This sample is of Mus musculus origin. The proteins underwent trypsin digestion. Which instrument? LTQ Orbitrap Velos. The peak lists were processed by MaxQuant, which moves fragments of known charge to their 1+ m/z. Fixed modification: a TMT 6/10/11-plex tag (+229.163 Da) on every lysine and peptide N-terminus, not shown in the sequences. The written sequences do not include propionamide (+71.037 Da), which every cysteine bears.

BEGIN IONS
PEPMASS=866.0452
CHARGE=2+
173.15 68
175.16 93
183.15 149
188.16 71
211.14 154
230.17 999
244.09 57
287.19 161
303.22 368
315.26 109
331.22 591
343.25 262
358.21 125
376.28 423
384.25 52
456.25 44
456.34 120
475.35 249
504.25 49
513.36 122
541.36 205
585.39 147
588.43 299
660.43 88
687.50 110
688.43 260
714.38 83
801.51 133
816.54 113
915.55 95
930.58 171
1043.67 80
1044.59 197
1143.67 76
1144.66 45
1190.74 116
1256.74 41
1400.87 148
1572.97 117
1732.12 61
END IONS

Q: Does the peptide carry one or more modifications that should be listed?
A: No modifications to list.

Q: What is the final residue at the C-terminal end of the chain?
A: The residue is lysine (K).

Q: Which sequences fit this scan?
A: TPIFLNEVLVK
ID confidence: 99%
Close rivals: -

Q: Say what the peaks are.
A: 376.28 -> y1 | 475.35 -> y2 | 588.43 -> y3 | 687.50 -> y4 | 816.54 -> y5 | 930.58 -> y6 | 1043.67 -> y7 | 1190.74 -> y8 | 1400.87 -> y10 | 331.22 -> b1 | 541.36 -> b3 | 688.43 -> b4 | 801.51 -> b5 | 915.55 -> b6 | 1044.59 -> b7 | 1143.67 -> b8 | 1256.74 -> b9 | 303.22 -> a1 | 513.36 -> a3 | 660.43 -> a4 | 183.15 -> internal-PI-CO | 211.14 -> internal-PI | 244.09 -> internal-NE | 358.21 -> internal-PIF | 456.25 -> internal-LNEV | 504.25 -> internal-FLNE | 714.38 -> internal-PIFLNE | 230.17 -> cleaved tag

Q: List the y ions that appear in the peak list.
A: y1, y2, y3, y4, y5, y6, y7, y8 and y10.

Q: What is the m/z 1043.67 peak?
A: m/z 1043.67 represents y7, namely the last 7 residues (LNEVLVK), charge 1+.

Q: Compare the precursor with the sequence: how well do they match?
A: Expected m/z 866.0447; deviation +0.6 ppm.

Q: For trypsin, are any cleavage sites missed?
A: The peptide contains none.